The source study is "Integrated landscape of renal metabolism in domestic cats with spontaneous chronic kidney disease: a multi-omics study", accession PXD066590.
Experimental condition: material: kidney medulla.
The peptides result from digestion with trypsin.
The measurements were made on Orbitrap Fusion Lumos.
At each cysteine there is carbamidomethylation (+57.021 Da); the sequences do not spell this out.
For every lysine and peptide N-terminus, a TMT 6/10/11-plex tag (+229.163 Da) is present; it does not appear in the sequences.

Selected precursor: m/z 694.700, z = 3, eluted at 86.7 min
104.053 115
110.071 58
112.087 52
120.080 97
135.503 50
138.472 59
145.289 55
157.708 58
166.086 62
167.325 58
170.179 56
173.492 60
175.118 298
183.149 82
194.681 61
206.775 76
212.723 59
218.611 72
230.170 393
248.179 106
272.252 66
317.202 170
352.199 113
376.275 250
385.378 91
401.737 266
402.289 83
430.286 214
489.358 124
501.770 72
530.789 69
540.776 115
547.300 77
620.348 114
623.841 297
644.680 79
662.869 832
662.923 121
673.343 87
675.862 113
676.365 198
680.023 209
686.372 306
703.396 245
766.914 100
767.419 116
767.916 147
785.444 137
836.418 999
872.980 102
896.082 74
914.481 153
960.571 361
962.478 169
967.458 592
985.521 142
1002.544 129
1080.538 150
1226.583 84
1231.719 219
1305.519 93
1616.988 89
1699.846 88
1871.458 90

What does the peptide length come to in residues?
17 residues long.

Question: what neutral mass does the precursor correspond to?
2081.078 Da [(m/z − 1.00728) × 3].

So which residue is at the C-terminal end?
It is arginine (R).

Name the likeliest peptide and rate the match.
STTTTDMIAEVGPAFRR (firm)

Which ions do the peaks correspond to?
104.053 (imm(M)), 112.087 (imm(R-NH3)), 120.080 (imm(F)), 175.118 (y1), 230.170 (intact tag), 317.202 (b1), 352.199 (y6(2+)), 401.737 (y7(2+)), 501.770 (y9(2+)), 620.348 (b4), 623.841 (y11(2+)), 686.372 (y6-NH3), 703.396 (y6), 785.444 (y7-NH3), 836.418 (b6), 914.481 (y8-NH3), 967.458 (b7), 985.521 (y9-NH3), 1002.544 (y9), 1080.538 (b8)

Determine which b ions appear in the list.
b1, b4, b6, b7 and b8.